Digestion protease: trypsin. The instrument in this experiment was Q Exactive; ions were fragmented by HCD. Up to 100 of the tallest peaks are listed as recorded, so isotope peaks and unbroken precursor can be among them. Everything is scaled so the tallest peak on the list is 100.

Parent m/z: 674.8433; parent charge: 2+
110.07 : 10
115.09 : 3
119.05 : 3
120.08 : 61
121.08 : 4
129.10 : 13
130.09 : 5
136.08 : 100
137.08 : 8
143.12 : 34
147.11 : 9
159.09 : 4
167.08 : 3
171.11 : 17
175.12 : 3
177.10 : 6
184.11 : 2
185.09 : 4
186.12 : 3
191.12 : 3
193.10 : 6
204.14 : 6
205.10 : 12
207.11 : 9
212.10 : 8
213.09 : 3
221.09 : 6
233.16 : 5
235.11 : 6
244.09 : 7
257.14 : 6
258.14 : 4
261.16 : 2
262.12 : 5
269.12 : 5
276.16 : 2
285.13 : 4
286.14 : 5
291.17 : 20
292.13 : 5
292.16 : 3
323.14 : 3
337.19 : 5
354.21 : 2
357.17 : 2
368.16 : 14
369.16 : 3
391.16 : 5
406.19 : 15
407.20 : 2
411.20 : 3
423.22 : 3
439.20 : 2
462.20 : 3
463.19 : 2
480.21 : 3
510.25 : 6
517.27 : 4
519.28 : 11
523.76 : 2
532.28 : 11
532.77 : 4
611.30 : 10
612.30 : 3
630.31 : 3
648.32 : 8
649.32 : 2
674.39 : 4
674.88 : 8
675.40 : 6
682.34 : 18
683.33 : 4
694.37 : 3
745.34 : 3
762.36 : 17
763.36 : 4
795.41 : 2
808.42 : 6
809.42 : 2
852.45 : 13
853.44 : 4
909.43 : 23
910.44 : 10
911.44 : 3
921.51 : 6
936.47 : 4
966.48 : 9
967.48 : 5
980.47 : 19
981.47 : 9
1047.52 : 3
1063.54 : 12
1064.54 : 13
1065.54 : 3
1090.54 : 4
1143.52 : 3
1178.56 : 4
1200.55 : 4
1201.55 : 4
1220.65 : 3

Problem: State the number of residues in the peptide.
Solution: Residues: 13.

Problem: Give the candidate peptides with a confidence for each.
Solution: GIDPNGLATSFEK
Estimated probability: 0.99
Alternatives: none

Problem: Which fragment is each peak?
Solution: 120.08 is immonium F | 121.08 is immonium F isotope | 129.10 is y1-H2O | 130.09 is y1-NH3 | 143.12 is a2 | 147.11 is y1 | 171.11 is b2 | 258.14 is y2-H2O | 269.12 is int PNG | 276.16 is y2 | 286.14 is b3 | 406.19 is y3-NH3 | 407.20 is y3-NH3 isotope | 423.22 is y3 | 480.21 is b5-NH3 | 510.25 is y4 | 523.76 is y10-NH3^2 | 532.28 is y10^2 | 611.30 is y5 | 612.30 is y5 isotope | 682.34 is y6 | 852.45 is y8 | 909.43 is b10-NH3 | 910.44 is b10-NH3 isotope | 911.44 is b10-NH3 2nd isotope | 966.48 is y9 | 967.48 is y9 isotope | 1063.54 is y10 | 1064.54 is y10 isotope | 1065.54 is y10 2nd isotope | 1178.56 is y11

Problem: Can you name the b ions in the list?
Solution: b2 and b3.

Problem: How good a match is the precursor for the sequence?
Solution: The calculated m/z is 674.8408, so the error is +3.7 ppm.

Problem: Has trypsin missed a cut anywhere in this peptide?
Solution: None.